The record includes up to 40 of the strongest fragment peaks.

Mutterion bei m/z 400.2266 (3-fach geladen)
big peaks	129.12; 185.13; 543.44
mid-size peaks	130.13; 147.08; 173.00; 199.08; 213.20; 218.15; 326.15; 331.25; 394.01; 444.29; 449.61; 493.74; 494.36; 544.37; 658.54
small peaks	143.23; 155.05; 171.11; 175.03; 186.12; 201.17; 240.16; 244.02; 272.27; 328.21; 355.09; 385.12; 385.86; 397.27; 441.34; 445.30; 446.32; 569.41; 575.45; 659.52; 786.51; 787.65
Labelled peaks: 129.12 (y1-H2O+), 147.08 (y1+), 185.13 (a2+), 201.17 (y2-NH3+), 213.20 (b2+), 218.15 (y2+), 272.27 (y5++), 331.25 (y3+), 394.01 (y7++), 446.32 (y4+), 493.74 (y9++), 543.44 (y10++ or y5+), 786.51 (y7+)
Best hit: LVAEKDPDLAK
Estimated probability: 0.99
Alternative assignments: nothing close
Mods: none | Calculated mass: 1197.6605 Da | Mass error: -2.1 ppm | Intensity explained: 53% | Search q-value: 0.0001

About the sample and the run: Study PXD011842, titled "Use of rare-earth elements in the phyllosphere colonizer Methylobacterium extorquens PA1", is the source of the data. Biological source: Methylorubrum extorquens PA1. The peptides result from digestion with trypsin. The measurements used Orbitrap Fusion as the mass spectrometer and HCD for fragmentation. Fragments were measured at unit resolution, so match them within 0.5 m/z.